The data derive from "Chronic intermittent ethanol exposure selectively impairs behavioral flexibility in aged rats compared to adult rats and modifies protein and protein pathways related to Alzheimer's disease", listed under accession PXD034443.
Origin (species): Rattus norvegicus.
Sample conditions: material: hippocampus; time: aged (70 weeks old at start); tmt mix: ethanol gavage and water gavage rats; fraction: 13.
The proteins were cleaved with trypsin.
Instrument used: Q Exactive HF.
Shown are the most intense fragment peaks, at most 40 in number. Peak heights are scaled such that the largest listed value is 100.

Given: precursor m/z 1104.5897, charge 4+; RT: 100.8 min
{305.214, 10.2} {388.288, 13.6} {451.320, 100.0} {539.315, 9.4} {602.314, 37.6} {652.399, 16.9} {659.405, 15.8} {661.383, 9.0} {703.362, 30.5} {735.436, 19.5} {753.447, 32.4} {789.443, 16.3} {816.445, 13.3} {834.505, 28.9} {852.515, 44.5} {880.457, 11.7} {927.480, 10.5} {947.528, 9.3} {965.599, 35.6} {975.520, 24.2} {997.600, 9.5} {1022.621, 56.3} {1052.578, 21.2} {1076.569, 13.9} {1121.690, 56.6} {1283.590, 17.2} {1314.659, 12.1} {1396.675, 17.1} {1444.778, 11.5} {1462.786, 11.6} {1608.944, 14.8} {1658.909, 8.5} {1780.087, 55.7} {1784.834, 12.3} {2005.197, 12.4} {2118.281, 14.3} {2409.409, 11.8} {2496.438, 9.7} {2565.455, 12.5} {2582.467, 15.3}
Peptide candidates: {"(+304.21)-AYLTVLGVPEK(+304.21)PQISGFSSPVM(+15.99)EGDLMQLTC(+47.98)K(+304.21)": "50%", "(+304.21)-AYLTVLGVPEK(+304.21)PQISGFSSPVMEGDLM(+15.99)QLTC(+47.98)K(+304.21)": "40%"}
Source protein: Cell adhesion molecule 2 (Cadm2, Q1WIM2)
Taxon: Rattus norvegicus
Precursor neutral mass: 4414.330 Da
Fragment ions, assuming the first: 451.320 is y1 | 602.314 is y2 | 703.362 is y3 | 816.445 is y4 | 539.315 is b2 | 652.399 is b3 | 753.447 is b4 | 852.515 is b5 | 965.599 is b6 | 1022.621 is b7 | 1121.690 is b8 | 1780.087 is b11 | 2005.197 is b13 | 2118.281 is b14 | 2409.409 is b17 | 2496.438 is b18 | 927.480 is y5-NH3 | 735.436 is b4-H2O | 834.505 is b5-H2O | 2565.455 is b19-H2O | 659.405 is PEK(+304.21) internal | 997.600 is PEK(+304.21)PQI internal | 305.214 is tag ion